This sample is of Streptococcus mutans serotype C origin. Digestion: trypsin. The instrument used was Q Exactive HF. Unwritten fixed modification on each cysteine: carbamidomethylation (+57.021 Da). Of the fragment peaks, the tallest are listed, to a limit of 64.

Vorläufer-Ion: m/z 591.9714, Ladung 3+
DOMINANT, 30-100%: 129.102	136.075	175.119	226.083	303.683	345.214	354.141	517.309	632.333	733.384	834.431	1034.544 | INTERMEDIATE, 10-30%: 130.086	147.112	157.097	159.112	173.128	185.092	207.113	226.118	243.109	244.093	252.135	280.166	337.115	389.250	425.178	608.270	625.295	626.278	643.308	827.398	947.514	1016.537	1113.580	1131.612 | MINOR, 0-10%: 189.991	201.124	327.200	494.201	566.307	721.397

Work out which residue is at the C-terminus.
R, that is, arginine.

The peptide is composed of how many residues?
The peptide has 16 residues.

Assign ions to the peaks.
y1: 175.119
y3: 389.250
y4: 517.309
y5: 632.333
y6: 733.384
y7: 834.431
y8: 947.514
y9: 1034.544
y10: 1131.612
y10^2: 566.307
b2: 244.093
b6: 643.308
b8: 827.398
y9-H2O: 1016.537
y10-H2O: 1113.580
b2-H2O: 226.083
b3-H2O: 354.141
b4-H2O: 425.178
b6-H2O: 625.295
b6-NH3: 626.278
internal PS-CO: 157.097
internal SL-CO: 173.128
internal PS: 185.092
internal SL: 201.124
internal NQ: 243.109

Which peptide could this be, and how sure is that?
ENQASLPSLTTDQTIR
Confidence: 99%

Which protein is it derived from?
Endonuclease MutS2 (mutS2, Q8DSD1), residues 283 to 298.

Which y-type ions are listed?
y1, y3, y4, y5, y6, y7, y8, y9 and y10.